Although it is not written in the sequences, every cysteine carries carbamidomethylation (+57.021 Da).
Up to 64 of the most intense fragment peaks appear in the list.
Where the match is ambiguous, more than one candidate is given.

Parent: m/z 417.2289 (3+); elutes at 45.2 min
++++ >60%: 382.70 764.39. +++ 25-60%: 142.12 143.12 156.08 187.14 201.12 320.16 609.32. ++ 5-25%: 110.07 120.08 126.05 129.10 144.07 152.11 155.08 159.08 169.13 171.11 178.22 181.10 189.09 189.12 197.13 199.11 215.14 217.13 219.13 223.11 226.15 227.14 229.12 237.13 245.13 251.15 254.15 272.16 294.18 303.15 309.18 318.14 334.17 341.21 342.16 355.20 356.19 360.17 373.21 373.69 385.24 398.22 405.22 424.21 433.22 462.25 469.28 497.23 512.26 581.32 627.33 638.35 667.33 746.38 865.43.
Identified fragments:
156.08: y1+
303.15: y2+
360.17: y3+
497.23: y4+
667.33: y6+
334.17: y6++
764.39: y7+
382.70: y7++
865.43: y8+
433.22: y8++
215.14: b2+
272.16: b3+
342.16: y3-H2O+
424.21: y8-H2O++
197.13: b2-H2O+
254.15: b3-H2O+
187.14: a2+
143.12: internal GL-CO
155.08: internal PG
159.08: internal TG
171.11: internal GL
181.10: internal TP-H2O
199.11: internal TP
251.15: internal LH
373.21: internal TGLT
405.22: internal PGLH
462.25: internal PGLHG
609.32: internal PGLHGF
110.07: Imm-H
120.08: Imm-F
Candidates, best first: {"ITGLTPGLHGFH": "99%"}
Modified residues: none | Formula: C58H88N16O15 | Monoisotopic mass: 1248.6615 Da | Error: +2.7 ppm | Matched intensity: 63% | Backbone bonds with an ion: 9 of 11 | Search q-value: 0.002 | Protein: Superoxide dismutase [Cu-Zn] (Sod1, K7R153) | Position in protein: 82-93

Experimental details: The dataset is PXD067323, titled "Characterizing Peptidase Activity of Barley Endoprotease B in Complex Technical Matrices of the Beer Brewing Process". Species in the dataset: Hordeum vulgare subsp. vulgare and Komagataella phaffii. The study characterises the cleavage specificity of recombinant barley endoprotease B, secreted by Komagataella phaffii, in four brewing matrices (raw barley, malt, wort and beer). Matrix extracts were incubated in triplicate with the enzyme or with water as a reference. Released peptides were analysed by peptidomics to derive cleavage motifs and gluten peptide hydrolysis. Was there a digestion step? No, the peptides were measured without protease treatment. Fragmentation was carried out by HCD, with Orbitrap Fusion Lumos as the instrument.